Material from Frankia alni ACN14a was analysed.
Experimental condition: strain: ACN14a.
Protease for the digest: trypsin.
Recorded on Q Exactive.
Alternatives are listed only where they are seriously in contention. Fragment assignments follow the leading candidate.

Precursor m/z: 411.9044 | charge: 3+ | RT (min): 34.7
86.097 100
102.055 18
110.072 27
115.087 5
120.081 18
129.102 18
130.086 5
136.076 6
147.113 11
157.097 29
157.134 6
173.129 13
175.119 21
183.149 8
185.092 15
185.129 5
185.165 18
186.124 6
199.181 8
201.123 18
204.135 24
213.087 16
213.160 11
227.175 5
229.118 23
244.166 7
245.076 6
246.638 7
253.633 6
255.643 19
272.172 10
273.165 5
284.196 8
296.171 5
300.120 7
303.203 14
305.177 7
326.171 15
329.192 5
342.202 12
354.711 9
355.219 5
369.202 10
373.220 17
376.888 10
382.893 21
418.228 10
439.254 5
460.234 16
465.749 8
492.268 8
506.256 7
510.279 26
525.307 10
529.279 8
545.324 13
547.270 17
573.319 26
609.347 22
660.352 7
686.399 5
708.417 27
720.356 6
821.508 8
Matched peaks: 175.119 y1 +R, 272.172 y2 +P, 373.220 y3 +T, 510.279 y4 +H, 255.643 y4 2+, 609.347 y5 +V, 305.177 y5 2+, 708.417 y6 +V, 354.711 y6 2+, 525.307 y9 2+ +DLI, 382.893 y10 3+ +P, 185.092 b2 +SP, 300.120 b3 +D, 492.268 y4-H2O, 246.638 y4-H2O 2+, 296.171 y5-H2O 2+, 157.097 a2, 185.165 internal-IV-CO, 199.181 internal-LI-CO, 201.123 internal-DL-CO, 213.087 internal-PD, 213.160 internal-IV, 227.175 internal-LI, 229.118 internal-DL, 326.171 internal-PDL, 342.202 internal-DLI, 439.254 internal-PDLI, 86.097 immonium L/I, 110.072 immonium H
Plausible peptides:
1. SPDLIVVHTPR | very high, 99%
PTMs: none; Chemical formula: C55H92N16O16; Explained intensity: 60%; Backbone bonds with an ion: 9 of 10; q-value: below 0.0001; Protein: Nucleotide pyrophosphatase (FRAAL6035, Q0RD15); Location: 147-157; Species: Frankia alni; Measured neutral mass: 1232.691 Da
Likely co-fragmented peptide: MRATLLEDVGK (3+, m/z 411.56): 147.113 y1, 204.135 y2, 303.203 y3, 418.228 y4, 460.234 b4, 547.270 y5, 573.319 b5, 660.352 y6, 686.399 b6